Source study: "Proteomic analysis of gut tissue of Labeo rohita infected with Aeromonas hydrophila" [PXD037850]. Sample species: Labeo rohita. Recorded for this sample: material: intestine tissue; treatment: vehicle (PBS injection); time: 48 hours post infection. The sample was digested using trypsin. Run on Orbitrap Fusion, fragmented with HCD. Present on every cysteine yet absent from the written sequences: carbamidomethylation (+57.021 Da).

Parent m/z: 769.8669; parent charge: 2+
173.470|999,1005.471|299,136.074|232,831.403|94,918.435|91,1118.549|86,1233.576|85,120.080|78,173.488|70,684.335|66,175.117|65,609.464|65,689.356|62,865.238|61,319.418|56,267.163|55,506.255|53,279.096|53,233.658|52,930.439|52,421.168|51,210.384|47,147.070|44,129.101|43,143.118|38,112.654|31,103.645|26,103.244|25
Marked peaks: 175.117 -> y1 +R, 684.335 -> y5, 831.403 -> y6 +F, 918.435 -> y7 +S, 1005.471 -> y8 +S, 1118.549 -> y9 +L, 1233.576 -> y10 +D, 421.168 -> b4, 120.080 -> immonium F, 136.074 -> immonium Y
Match: AAYDLSSFSFFQR, probability 99%
Elemental formula: C72H99N17O21; Monoisotopic mass: 1537.7201 Da; Precursor error: -0.6 ppm; Share of listed intensity explained: 39%; Bond coverage: 7 of 12; Protein match: Synaptobrevin-like protein (ROHU_012832, A0A498N3I9); Residues: 21-33; Organism: Labeo rohita; Neutral mass: 1537.719 Da